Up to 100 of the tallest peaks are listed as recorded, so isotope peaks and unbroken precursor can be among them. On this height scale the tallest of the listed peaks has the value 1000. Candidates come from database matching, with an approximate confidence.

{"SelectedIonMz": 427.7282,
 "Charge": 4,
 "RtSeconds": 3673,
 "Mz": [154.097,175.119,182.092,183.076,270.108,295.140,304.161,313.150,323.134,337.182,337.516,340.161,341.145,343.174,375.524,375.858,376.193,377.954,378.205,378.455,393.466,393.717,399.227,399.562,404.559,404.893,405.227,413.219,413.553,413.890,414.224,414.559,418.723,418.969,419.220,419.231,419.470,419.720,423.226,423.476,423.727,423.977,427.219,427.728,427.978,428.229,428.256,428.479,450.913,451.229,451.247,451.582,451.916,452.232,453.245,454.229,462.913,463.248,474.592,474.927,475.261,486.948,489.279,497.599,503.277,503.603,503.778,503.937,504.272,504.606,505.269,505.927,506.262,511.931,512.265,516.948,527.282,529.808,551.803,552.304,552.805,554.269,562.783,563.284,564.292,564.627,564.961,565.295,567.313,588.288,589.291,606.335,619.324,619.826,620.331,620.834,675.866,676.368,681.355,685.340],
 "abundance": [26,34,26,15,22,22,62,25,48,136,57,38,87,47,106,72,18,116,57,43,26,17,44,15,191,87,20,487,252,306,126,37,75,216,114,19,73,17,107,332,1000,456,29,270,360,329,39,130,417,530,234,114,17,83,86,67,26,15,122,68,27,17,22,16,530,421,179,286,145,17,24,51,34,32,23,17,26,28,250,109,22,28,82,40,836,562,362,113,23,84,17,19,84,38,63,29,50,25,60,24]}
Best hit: QASALIDRPAPHFER (confidence 99%)
Modified residues: none
Calculated mass: 1706.8853 Da
Cleavages seen: 12 of 14
From protein: Protein 4.1 (Epb41, P48193)
Protein's organism: Mus musculus
Neutral mass: 1706.884 Da
Order not shown by the fragments: R8-A10
Explained peaks: [(175.12, "y1"), (182.09, "b2-18"), (183.08, "b2-17"), (270.11, "b3-17"), (304.16, "y2"), (337.18, "y8^3"), (337.52, "y8^3 iso1"), (340.16, "b4-18"), (341.15, "b4-17"), (343.17, "y5^2"), (375.52, "y9^3"), (375.86, "y9^3 iso1"), (376.19, "y9^3 iso2"), (377.95, "y13^4"), (378.21, "y13^4 iso1"), (378.46, "y13^4 iso2"), (413.22, "y10^3"), (413.55, "y10^3 iso1"), (413.89, "y10^3 iso2"), (414.22, "y10^3 iso3"), (419.23, "b8-18^2"), (423.23, "p-18^4"), (423.48, "p-17^4"), (427.73, "p^4"), (427.98, "p^4 iso1"), (428.23, "p^4 iso2"), (428.48, "p^4 iso3"), (450.91, "y11^3"), (451.23, "y3"), (451.25, "y11^3 iso1"), (451.58, "y11^3 iso2"), (451.92, "y11^3 iso3"), (453.25, "b5-18"), (454.23, "b5-17"), (474.59, "y12^3"), (474.93, "y12^3 iso1"), (475.26, "y12^3 iso2"), (503.28, "b10-18^2"), (503.60, "y13^3"), (503.78, "b10-18^2 iso1"), (503.94, "y13^3 iso1"), (504.27, "y13^3 iso2"), (504.61, "y13^3 iso3"), (505.27, "y8^2"), (511.93, "b14^3"), (512.27, "b14^3 iso1"), (527.28, "y14^3"), (551.80, "b11-18^2"), (552.30, "b11-18^2 iso1"), (552.81, "b11-18^2 iso2"), (554.27, "y9-17^2"), (562.78, "y9^2"), (563.28, "y9^2 iso1"), (567.31, "b6-17"), (588.29, "y4"), (589.29, "y4 iso1"), (619.32, "y10^2"), (619.83, "y10^2 iso1"), (675.87, "y11^2"), (676.37, "y11^2 iso1"), (681.36, "b7-18"), (685.34, "y5")]

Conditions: Organism: Mus musculus. Recorded for this sample: material: hippocampal synaptosomes; treatment: DSSO cross-linking. The enzyme used for digestion was trypsin. Setup: LTQ Orbitrap, CID.